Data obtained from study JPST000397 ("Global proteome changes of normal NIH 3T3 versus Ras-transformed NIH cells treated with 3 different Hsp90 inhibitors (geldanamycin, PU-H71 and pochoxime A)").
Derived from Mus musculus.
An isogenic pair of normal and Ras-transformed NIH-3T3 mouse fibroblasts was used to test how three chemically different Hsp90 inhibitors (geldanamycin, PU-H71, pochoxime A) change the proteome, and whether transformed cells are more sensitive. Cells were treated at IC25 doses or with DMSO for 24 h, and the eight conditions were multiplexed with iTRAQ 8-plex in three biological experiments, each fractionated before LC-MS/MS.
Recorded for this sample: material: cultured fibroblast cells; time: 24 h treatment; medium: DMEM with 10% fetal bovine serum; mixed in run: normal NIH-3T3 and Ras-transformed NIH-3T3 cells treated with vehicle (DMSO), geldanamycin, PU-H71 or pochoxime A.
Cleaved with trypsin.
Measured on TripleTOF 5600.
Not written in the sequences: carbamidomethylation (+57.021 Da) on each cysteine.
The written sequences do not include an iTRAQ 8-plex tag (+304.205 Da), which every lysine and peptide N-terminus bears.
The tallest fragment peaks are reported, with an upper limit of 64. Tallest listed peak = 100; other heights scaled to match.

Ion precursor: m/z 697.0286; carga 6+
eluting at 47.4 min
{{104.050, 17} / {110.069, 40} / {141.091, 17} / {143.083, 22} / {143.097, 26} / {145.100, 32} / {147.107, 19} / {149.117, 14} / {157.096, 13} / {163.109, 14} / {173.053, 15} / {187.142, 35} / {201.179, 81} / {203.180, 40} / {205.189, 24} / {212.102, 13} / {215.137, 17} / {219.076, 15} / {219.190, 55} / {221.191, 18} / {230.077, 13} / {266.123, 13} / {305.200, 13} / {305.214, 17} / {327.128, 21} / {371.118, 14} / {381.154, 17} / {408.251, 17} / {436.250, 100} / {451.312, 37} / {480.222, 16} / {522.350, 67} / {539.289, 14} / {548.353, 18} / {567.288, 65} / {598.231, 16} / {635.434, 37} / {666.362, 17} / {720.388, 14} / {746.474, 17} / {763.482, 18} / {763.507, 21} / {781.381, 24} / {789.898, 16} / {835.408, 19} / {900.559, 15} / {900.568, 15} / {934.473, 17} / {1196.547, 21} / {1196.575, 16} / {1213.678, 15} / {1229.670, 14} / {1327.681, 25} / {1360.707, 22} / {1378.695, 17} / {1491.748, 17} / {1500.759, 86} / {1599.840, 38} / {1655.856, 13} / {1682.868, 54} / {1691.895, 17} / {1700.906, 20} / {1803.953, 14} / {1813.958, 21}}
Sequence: MMVDKDGDVTITNDGATILSMMDVDHQIAK (0.99)
Modified residues: only the fixed ones | Calculated mass: 4176.1343 Da | Share of listed intensity explained: 55% | Cleavages seen: 19 of 29 | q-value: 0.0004
Marked peaks: immonium M = 104.050, immonium H = 110.069, internal-DG = 173.053, internal-TI-CO = 187.142, internal-TI = 215.137, internal-ND = 230.077, internal-HQ = 266.123, a1 = 408.251, b1 = 436.250, y1 = 451.312, y2 = 522.350, a2 = 539.289, b2 = 567.288, y3 = 635.434, b3 = 666.362, y4-NH3 = 746.474, y4 = 763.507, b4 = 781.381, y11^2+ = 789.898, y5 = 900.559, b5 = 1213.678, y8 = 1229.670, y9 = 1360.707, y10 = 1491.748, b8 = 1500.759, b9 = 1599.840, b10-H2O = 1682.868, y12 = 1691.895, b10 = 1700.906, b11 = 1813.958